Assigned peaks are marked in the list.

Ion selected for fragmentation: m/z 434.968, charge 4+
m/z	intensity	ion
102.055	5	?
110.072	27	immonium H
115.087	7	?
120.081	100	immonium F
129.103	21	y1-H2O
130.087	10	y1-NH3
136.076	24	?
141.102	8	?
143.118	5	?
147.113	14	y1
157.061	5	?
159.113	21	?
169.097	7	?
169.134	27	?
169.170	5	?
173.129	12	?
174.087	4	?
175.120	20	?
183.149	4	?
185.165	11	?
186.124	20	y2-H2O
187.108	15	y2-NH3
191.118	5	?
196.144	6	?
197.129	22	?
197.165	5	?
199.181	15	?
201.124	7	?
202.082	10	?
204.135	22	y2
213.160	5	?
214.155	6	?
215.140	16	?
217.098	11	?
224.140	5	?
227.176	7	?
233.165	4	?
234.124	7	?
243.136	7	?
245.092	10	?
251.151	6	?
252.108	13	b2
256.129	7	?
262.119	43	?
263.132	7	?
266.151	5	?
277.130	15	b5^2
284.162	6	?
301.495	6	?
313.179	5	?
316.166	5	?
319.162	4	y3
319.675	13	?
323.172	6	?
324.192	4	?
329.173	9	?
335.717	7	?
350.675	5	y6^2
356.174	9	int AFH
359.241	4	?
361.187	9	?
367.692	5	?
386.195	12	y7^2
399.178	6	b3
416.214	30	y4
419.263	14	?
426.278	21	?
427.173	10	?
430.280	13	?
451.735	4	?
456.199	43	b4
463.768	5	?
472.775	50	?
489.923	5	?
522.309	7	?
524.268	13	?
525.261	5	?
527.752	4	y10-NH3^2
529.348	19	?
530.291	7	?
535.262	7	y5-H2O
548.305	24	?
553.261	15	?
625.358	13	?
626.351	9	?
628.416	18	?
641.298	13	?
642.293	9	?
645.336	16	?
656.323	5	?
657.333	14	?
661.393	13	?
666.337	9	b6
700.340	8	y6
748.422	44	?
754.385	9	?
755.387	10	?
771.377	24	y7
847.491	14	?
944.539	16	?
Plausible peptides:
#1 (cam)-GHFGPINSVAFHPDGK (confidence 40%)
#2 GH(cam)FGPINSVAFHPDGK (confidence 35%)
Positional isomers that this scan does not fully resolve.
Neutral mass: 1735.843 Da

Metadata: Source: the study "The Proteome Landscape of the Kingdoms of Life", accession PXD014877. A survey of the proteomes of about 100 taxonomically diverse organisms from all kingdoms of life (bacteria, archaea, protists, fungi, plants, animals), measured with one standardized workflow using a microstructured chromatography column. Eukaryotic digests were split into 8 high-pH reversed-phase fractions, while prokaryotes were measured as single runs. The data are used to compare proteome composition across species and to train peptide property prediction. Experimental condition: organism: Gallus gallus; fraction: high-pH fraction 7. Enzyme: trypsin. Mass spectrometer: Q Exactive. Fragmentation method: HCD.